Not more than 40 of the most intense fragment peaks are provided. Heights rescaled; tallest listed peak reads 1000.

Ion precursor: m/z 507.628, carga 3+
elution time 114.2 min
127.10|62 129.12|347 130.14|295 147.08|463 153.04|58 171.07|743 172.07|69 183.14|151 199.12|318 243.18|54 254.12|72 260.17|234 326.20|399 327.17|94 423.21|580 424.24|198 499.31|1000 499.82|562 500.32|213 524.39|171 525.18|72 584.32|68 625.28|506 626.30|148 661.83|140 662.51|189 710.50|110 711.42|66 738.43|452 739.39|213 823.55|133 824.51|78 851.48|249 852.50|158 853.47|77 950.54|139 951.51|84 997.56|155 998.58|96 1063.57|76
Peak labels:
mz,ion
147.08,y1
260.17,y2
997.56,y8
499.31,y8^2
661.83,y11^2
710.50,y12^2
199.12,b2
524.39,b5
129.12,y1-H2O
243.18,y2-NH3
171.07,a2
998.58,y8 13C
Putative peptide: TPPLDPRELEILK (fairly confident, 90%)
Modifications: none; Matched intensity: 41%; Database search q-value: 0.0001; From protein: Epidermal growth factor receptor (Egfr, Q01279); Residues: 384-396; Taxon: Mus musculus

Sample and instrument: The sample originates from Mus musculus. Proteolysis was carried out with trypsin. Expect fragment mass errors of up to 0.5 m/z.